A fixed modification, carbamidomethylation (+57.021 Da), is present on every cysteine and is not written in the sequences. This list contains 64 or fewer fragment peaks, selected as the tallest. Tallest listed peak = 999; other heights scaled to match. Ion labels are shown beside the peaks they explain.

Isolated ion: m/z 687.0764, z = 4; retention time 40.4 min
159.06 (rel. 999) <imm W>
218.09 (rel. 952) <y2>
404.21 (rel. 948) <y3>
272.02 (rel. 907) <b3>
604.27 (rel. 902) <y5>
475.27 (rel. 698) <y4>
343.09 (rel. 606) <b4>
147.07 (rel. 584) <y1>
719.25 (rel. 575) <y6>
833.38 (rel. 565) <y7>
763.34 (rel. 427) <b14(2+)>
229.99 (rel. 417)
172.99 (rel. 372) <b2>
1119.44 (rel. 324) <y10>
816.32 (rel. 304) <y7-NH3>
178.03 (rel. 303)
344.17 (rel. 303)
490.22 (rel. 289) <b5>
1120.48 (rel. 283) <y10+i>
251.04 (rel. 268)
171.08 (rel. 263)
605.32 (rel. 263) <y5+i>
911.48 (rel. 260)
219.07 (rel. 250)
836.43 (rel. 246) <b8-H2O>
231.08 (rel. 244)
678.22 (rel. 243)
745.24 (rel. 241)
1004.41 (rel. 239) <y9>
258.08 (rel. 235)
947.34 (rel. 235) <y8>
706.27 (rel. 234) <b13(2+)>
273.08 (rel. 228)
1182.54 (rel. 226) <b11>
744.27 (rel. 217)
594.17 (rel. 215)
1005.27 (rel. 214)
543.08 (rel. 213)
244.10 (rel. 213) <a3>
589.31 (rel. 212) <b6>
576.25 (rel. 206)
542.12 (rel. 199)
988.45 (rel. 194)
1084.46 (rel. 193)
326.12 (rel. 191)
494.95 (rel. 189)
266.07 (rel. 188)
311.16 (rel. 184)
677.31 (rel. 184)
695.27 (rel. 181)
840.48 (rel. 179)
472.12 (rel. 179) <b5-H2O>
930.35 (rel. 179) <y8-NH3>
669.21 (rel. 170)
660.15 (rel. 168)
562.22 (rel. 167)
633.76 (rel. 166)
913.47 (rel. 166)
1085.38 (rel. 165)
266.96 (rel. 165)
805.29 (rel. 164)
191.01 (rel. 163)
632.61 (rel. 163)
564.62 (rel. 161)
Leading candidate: GDVAFVKHQTVTQNTN(deam)GNNDEAWAK
Chance of being right: 0.80
Other possibilities: GDVAFVKHQTVTQNTNGN(deam)NDEAWAK (confidence 0.10)
Localization is not certain.
Neutral mass: 2744.276 Da

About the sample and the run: The sample was digested using trypsin. Precursors were fragmented using HCD. Low-resolution MS/MS; allow 0.5 m/z on fragment masses.